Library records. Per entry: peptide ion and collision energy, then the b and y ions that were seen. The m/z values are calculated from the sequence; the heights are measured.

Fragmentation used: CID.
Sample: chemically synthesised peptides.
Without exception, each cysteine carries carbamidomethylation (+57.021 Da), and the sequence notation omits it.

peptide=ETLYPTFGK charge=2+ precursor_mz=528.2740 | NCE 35
204.134: 0.02 y2, 231.098: 0.02 b2, 275.155: 0.01 y5^2, 344.182: 0.05 b3, 351.203: 0.06 y3, 356.687: 0.01 y6^2
413.229: 0.20 y7^2, 452.250: 0.04 y4, 463.753: 0.04 y8^2, 507.245: 0.19 b4, 549.303: 1.00 y5, 604.298: 0.01 b5
705.345: 0.02 b6, 712.366: 0.14 y6, 825.451: 0.05 y7, 852.414: 0.02 b7, 909.435: 0.02 b8, 926.498: 0.01 y8

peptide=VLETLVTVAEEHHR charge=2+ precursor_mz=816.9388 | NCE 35
312.178: 0.10 y2, 342.202: 0.03 b3, 439.217: 0.03 y7^2, 443.250: 0.07 b4, 449.237: 0.18 y3, 489.741: 0.02 y8^2
539.275: 0.06 y9^2, 556.334: 0.14 b5, 578.279: 0.24 y4, 595.817: 0.07 y10^2, 646.341: 0.19 y11^2, 655.403: 0.10 b6
661.354: 0.01 b12^2, 707.322: 0.32 y5, 710.863: 0.17 y12^2, 756.450: 0.06 b7, 767.405: 0.08 y13^2, 778.359: 0.84 y6
855.519: 0.04 b8, 877.427: 0.35 y7, 926.556: 0.04 b9, 978.475: 1.00 y8, 1055.598: 0.03 b10, 1077.544: 0.60 y9
1184.641: 0.02 b11, 1190.628: 0.10 y10, 1291.675: 0.05 y11, 1321.700: 0.14 b12, 1420.718: 0.03 y12, 1458.759: 0.13 b13

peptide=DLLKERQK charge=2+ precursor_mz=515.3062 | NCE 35
147.113: 0.02 y1, 229.118: 0.09 b2, 275.171: 0.06 y2, 300.174: 0.02 b5^2, 342.202: 0.05 b3, 344.709: 0.06 y5^2
378.224: 0.03 b6^2, 401.251: 0.24 y6^2, 431.272: 0.16 y3, 442.253: 0.11 b7^2, 457.793: 1.00 y7^2, 470.297: 0.08 b4
560.315: 0.29 y4, 599.340: 0.12 b5, 688.410: 0.21 y5, 755.441: 0.08 b6, 801.494: 0.10 y6, 883.500: 0.16 b7

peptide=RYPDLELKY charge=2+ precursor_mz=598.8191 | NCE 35
182.081: 0.04 y1, 310.176: 0.11 y2, 320.172: 0.03 b2, 323.171: 0.01 b5^2, 387.693: 0.03 b6^2, 417.224: 0.02 b3
423.260: 0.20 y3, 439.237: 0.01 y7^2, 444.235: 0.14 b7^2, 508.282: 0.49 b8^2, 532.251: 0.25 b4, 552.303: 0.02 y4
645.336: 0.06 b5, 665.387: 0.18 y5, 774.378: 0.62 b6, 780.414: 0.01 y6, 877.467: 0.01 y7, 887.462: 1.00 b7
1015.557: 0.09 b8, 1040.530: 0.01 y8

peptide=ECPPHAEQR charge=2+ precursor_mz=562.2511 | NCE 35
175.119: 0.01 y1, 252.132: 0.01 y4^2, 290.081: 0.02 b2, 303.178: 0.04 y2, 320.662: 0.03 y5^2, 369.188: 0.01 y6^2
387.133: 0.01 b3, 417.714: 0.26 y7^2, 475.195: 0.01 b8^2, 484.186: 1.00 b4, 497.730: 0.03 y8^2, 503.257: 0.04 y4
621.245: 0.03 b5, 640.316: 0.01 y5, 692.282: 0.02 b6, 737.369: 0.02 y6, 821.325: 0.01 b7, 834.422: 0.08 y7
994.452: 0.01 y8

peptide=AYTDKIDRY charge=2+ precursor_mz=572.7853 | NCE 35
182.081: 0.01 y1, 235.108: 0.18 b2, 290.142: 0.03 b5^2, 336.155: 0.09 b3, 338.182: 0.38 y2, 347.698: 0.13 y5^2
404.198: 0.01 b7^2, 405.211: 0.09 y6^2, 451.182: 0.10 b4, 453.209: 0.33 y3, 455.735: 1.00 y7^2, 482.248: 0.31 b8^2
537.267: 0.32 y8^2, 566.293: 0.50 y4, 579.277: 0.03 b5, 692.361: 0.11 b6, 694.388: 0.42 y5, 807.388: 0.23 b7
809.415: 0.33 y6, 910.463: 0.43 y7, 963.489: 0.01 b8, 1073.526: 0.01 y8

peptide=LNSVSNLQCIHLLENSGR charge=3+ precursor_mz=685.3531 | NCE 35
217.111: 0.02 y4^2, 228.134: 0.06 b2, 232.140: 0.01 y2, 281.633: 0.01 y5^2, 315.166: 0.04 b3, 319.172: 0.01 y3
338.175: 0.01 y6^2, 414.235: 0.03 b4, 433.215: 0.02 y4, 463.246: 0.05 y8^2, 501.267: 0.03 b5, 519.788: 0.02 y9^2
562.258: 0.05 y5, 599.803: 0.09 y10^2, 615.310: 0.03 b6, 633.817: 0.02 b11^2, 663.833: 0.17 y11^2, 675.342: 0.07 y6
690.359: 0.01 b12^2, 720.375: 0.11 y12^2, 728.394: 0.02 b7, 777.396: 0.19 y13^2, 788.426: 0.04 y7, 820.912: 1.00 y14^2
856.452: 0.02 b8, 868.443: 0.01 b15^2, 870.446: 0.29 y15^2, 913.963: 0.92 y16^2, 925.485: 0.03 y8, 940.470: 0.02 b17^2
970.984: 0.11 y17^2, 1016.483: 0.01 b9, 1038.569: 0.01 y9, 1129.567: 0.01 b10, 1198.600: 0.01 y10, 1266.626: 0.01 b11
1326.658: 0.01 y11, 1379.710: 0.01 b12

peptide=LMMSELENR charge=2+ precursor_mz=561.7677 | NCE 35
175.119: 0.02 y1, 245.132: 0.26 b2, 266.148: 0.01 y4^2, 289.162: 0.08 y2, 374.185: 0.01 y6^2, 376.172: 0.06 b3
418.204: 0.16 y3, 439.705: 0.20 y7^2, 463.204: 0.03 b4, 505.226: 0.09 y8^2, 531.289: 0.24 y4, 592.247: 0.07 b5
660.331: 0.13 y5, 705.331: 0.07 b6, 747.363: 0.47 y6, 834.374: 0.06 b7, 878.404: 1.00 y7, 948.417: 0.02 b8
1009.444: 0.06 y8

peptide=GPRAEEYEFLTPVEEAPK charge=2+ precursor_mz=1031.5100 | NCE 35
311.183: 0.01 b3, 315.203: 0.08 y3, 382.220: 0.01 b4, 444.245: 0.13 y4, 492.274: 0.01 y9^2, 511.262: 0.13 b5
540.243: 0.02 b9^2, 573.288: 0.12 y5, 596.785: 0.01 b10^2, 640.305: 0.21 b6, 647.309: 0.03 b11^2, 672.356: 0.03 y6
695.836: 0.01 b12^2, 711.861: 0.01 y12^2, 745.370: 0.01 b13^2, 769.409: 0.95 y7, 776.383: 0.01 y13^2, 803.368: 0.15 b7
809.891: 0.01 b14^2, 870.457: 0.39 y8, 874.412: 0.03 b15^2, 876.422: 0.01 y15^2, 909.931: 0.08 b16^2, 932.411: 0.44 b8
954.473: 0.14 y16^2, 958.457: 0.02 b17^2, 983.541: 0.14 y9, 1079.479: 0.21 b9, 1130.609: 0.26 y10, 1192.563: 0.61 b10
1259.652: 0.08 y11, 1293.611: 1.00 b11, 1390.664: 0.02 b12, 1422.715: 0.17 y12, 1489.732: 0.19 b13, 1551.758: 0.08 y13
1618.775: 0.26 b14, 1680.800: 0.01 y14, 1747.817: 0.30 b15, 1751.837: 0.05 y15, 1818.854: 0.79 b16

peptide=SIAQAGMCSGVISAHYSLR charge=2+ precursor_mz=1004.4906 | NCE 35
375.235: 0.10 y3, 400.219: 0.05 b4, 471.256: 0.03 b5, 523.293: 0.04 y9^2, 528.278: 0.05 b6, 538.298: 0.29 y4
595.320: 0.29 y11^2, 659.318: 0.08 b7, 675.335: 0.43 y12^2, 675.357: 0.43 y5, 746.394: 0.35 y6, 769.366: 0.18 y14^2
804.885: 0.33 y15^2, 817.377: 0.06 b16^2, 819.349: 0.26 b8, 833.426: 0.78 y7, 860.893: 0.25 b17^2, 868.914: 0.32 y16^2
904.433: 0.52 y17^2, 906.381: 0.06 b9, 917.435: 0.14 b18^2, 946.510: 1.00 y8, 960.975: 0.40 y18^2, 963.402: 0.34 b10
1045.579: 0.17 y9, 1102.600: 0.31 y10, 1175.555: 0.17 b12, 1189.632: 0.45 y11, 1262.587: 0.05 b13, 1333.624: 0.11 b14
1349.663: 0.55 y12, 1470.683: 0.13 b15, 1480.703: 0.27 y13, 1537.725: 0.35 y14, 1608.762: 0.18 y15, 1633.746: 0.16 b16
1720.778: 0.05 b17, 1807.858: 0.02 y17, 1833.862: 0.08 b18

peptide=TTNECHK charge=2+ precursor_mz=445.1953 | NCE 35
147.113: 0.26 y1, 203.103: 0.20 b2, 284.172: 0.20 y2, 287.126: 0.06 y4^2, 317.146: 0.21 b3, 344.148: 0.33 y5^2
372.142: 0.04 b6^2, 394.671: 0.44 y6^2, 446.188: 0.09 b4, 573.245: 0.44 y4, 606.219: 0.11 b5, 687.288: 1.00 y5
743.278: 0.14 b6, 788.336: 0.07 y6

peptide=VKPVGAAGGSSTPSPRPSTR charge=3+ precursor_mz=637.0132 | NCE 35
182.103: 0.01 y3^2, 228.171: 0.02 b2, 241.160: 0.01 b5^2, 276.167: 0.01 y2, 312.197: 0.01 b7^2, 325.223: 0.01 b3
357.206: 0.01 y6^2, 363.199: 0.01 y3, 369.219: 0.01 b9^2, 400.722: 0.01 y7^2, 424.292: 0.01 b4, 449.249: 0.01 y8^2
456.251: 0.01 b11^2, 460.251: 0.01 y4, 481.313: 0.01 b5, 543.289: 0.01 y10^2, 552.350: 0.01 b6, 555.301: 0.01 b13^2
586.805: 0.01 y11^2, 598.817: 0.01 b14^2, 615.315: 0.02 y12^2, 616.353: 0.01 y5, 623.388: 0.01 b7, 643.826: 0.05 y13^2
647.344: 0.01 b15^2, 679.345: 0.06 y14^2, 680.409: 0.01 b8, 713.405: 0.01 y6, 714.863: 0.03 y15^2, 725.394: 0.01 b16^2
737.430: 0.01 b9, 743.374: 0.17 y16^2, 792.908: 0.03 y17^2, 800.437: 0.01 y7, 817.436: 0.01 b18^2, 824.462: 0.01 b10
841.434: 1.00 y18^2, 867.960: 0.01 b19^2, 897.490: 0.01 y8, 905.482: 0.01 y19^2, 911.495: 0.01 b11, 998.538: 0.01 y9
1012.542: 0.01 b12, 1085.570: 0.01 y10, 1109.595: 0.01 b13, 1172.602: 0.01 y11, 1196.627: 0.01 b14, 1286.645: 0.01 y13

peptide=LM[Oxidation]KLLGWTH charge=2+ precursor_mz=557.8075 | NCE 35
156.077: 0.02 y1, 257.124: 0.31 y2, 261.127: 0.35 b2, 307.158: 0.02 y5^2, 308.199: 0.01 b5^2, 389.222: 0.17 b3
427.748: 0.25 y7^2, 429.749: 0.08 b7^2, 443.204: 0.26 y3, 480.273: 0.17 b8^2, 500.225: 1.00 y4, 501.266: 0.59 y8^2
502.306: 0.36 b4, 613.309: 0.64 y5, 615.390: 0.46 b5, 672.411: 0.09 b6, 726.393: 0.48 y6, 854.488: 0.90 y7
858.491: 0.26 b7, 959.538: 0.50 b8